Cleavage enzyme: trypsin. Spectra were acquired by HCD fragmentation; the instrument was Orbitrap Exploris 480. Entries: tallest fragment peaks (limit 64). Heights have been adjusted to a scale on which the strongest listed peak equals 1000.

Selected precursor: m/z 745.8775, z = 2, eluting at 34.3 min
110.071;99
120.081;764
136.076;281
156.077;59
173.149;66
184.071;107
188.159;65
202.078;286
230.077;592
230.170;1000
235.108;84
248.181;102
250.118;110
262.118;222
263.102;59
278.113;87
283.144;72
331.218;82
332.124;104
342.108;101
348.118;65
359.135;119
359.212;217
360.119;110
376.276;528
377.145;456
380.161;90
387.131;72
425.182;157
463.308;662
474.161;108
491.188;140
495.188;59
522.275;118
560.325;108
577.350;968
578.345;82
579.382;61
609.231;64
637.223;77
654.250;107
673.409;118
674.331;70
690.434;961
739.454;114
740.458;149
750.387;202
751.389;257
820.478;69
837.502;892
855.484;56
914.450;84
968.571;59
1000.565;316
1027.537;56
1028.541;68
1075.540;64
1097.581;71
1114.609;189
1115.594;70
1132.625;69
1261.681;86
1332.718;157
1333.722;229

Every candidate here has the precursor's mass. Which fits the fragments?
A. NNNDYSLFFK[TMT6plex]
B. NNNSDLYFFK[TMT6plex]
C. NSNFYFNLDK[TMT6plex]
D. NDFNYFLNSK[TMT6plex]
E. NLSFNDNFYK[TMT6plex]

NDFNYFLNSK[TMT6plex], option D.

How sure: firm
Identified fragments: 120.081 immonium F, 136.076 immonium Y, 230.077 b2, 230.170 cleaved tag, 235.108 internal-DF-CO, 250.118 internal-NY-CO, 262.118 internal-FN, 263.102 internal-DF, 278.113 internal-NY, 359.135 b3-H2O, 360.119 b3-NH3, 376.276 y1, 377.145 b3, 425.182 internal-FNY, 463.308 y2, 474.161 b4-NH3, 491.188 b4, 560.325 y3-NH3, 577.350 y3, 637.223 b5-NH3, 654.250 b5, 673.409 y4-NH3, 690.434 y4, 820.478 y5-NH3, 837.502 y5, 1000.565 y6, 1097.581 y7-NH3, 1114.609 y7, 1261.681 y8